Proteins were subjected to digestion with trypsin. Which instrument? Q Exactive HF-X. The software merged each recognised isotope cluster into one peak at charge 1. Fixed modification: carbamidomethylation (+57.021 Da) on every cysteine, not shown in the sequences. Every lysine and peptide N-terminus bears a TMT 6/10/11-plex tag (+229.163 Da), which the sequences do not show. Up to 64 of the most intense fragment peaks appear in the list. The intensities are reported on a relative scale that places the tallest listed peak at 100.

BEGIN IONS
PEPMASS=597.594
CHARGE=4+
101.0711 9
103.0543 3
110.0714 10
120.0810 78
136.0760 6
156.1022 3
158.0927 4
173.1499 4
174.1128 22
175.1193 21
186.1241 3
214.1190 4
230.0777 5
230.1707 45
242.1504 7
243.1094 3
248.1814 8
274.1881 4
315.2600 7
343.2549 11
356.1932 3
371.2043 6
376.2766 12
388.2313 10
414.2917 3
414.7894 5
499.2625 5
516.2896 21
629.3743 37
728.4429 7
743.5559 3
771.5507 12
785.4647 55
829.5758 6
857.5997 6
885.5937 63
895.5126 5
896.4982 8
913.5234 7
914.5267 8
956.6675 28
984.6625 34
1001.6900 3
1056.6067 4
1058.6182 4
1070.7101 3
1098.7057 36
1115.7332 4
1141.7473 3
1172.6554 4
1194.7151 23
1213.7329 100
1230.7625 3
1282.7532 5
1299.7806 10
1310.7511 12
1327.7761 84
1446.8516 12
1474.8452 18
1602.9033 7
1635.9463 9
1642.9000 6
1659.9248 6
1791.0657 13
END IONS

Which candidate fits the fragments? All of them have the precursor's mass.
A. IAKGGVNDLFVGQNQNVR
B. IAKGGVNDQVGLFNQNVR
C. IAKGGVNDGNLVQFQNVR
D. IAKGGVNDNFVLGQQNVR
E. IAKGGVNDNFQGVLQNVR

E
Matched b and y fragment ions: 12 for A, 12 for B, 12 for C, 15 for D and 20 for E.

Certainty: 99%
Labelled peaks: 101.0711 (Q immonium) | 120.0810 (F immonium) | 158.0927 (y1-NH3+) | 175.1193 (y1+) | 186.1241 (internal-VN-CO) | 214.1190 (internal-VN) | 230.0777 (internal-ND) | 230.1707 (whole tag) | 242.1504 (internal-LQ) | 243.1094 (internal-QN) | 274.1881 (y2+) | 315.2600 (a1+) | 343.2549 (b1+) | 356.1932 (internal-LQN) | 371.2043 (y3-NH3+) | 388.2313 (y3+) | 414.2917 (b2+) | 414.7894 (b4++) | 499.2625 (y4-NH3+) | 516.2896 (y4+) | 629.3743 (y5+) | 728.4429 (y6+) | 743.5559 (a3+) | 771.5507 (b3+) | 785.4647 (y7+) | 857.5997 (a5+) | 885.5937 (b5+) | 896.4982 (y8-NH3+) | 913.5234 (y8+) | 956.6675 (a6+) | 984.6625 (b6+) | 1070.7101 (a7+) | 1098.7057 (b7+) | 1213.7329 (b8+) | 1299.7806 (a9+) | 1310.7511 (b9-NH3+) | 1327.7761 (b9+) | 1446.8516 (a10+) | 1474.8452 (b10+) | 1602.9033 (b11+) | 1642.9000 (b12-NH3+) | 1659.9248 (b12+)